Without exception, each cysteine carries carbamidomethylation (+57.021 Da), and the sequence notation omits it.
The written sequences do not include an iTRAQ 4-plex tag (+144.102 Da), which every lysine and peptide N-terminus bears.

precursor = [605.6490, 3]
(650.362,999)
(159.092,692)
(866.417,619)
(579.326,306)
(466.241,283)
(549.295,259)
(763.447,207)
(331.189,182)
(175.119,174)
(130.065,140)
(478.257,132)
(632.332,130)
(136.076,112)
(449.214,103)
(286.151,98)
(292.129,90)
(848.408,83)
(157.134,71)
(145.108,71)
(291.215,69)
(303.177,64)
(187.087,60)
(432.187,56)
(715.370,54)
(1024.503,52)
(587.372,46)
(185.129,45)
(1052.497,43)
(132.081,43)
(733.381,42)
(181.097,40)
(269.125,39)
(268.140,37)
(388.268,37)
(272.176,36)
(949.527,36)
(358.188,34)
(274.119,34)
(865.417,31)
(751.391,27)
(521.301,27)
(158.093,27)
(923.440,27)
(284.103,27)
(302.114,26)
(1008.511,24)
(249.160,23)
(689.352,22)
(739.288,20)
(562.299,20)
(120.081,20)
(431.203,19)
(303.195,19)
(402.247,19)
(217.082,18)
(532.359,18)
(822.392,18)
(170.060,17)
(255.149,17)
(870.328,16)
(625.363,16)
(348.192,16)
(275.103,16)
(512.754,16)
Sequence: WFATTDWIAIYQR
Match probability: 99%
Modified residues: only the fixed ones; Elemental formula: C85[13C]3H123N20[15N]O21; Error: -1.2 ppm; Explained intensity: 83%; Bond coverage: 11 of 12; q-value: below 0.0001; Observed mass: 1813.925 Da
Peak annotations:
  120.081 imm. F
  136.076 imm. Y
  145.108 intact tag
  157.134 internal IA-CO
  158.093 y1-NH3
  159.092 imm. W
  175.119 y1
  185.129 internal IA
  217.082 internal TD
  274.119 internal DW-CO
  286.151 y2-NH3
  292.129 internal YQ
  302.114 internal DW
  303.177 y2
  303.195 a1
  331.189 b1
  348.192 internal AIY
  449.214 y3-NH3
  466.241 y3
  478.257 b2
  521.301 a3
  549.295 b3
  562.299 y4-NH3
  579.326 y4
  632.332 b4-H2O
  650.362 y5
  733.381 b5-H2O
  751.391 b5
  763.447 y6
  848.408 b6-H2O
  866.417 b6
  949.527 y7
  1024.503 a7
  1052.497 b7

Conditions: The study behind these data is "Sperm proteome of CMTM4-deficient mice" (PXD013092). The sample originates from Mus musculus. The sample: material: sperm; itraq mix: Cmtm4 knockout and wild type. The digesting enzyme was trypsin. MS used: Q Exactive.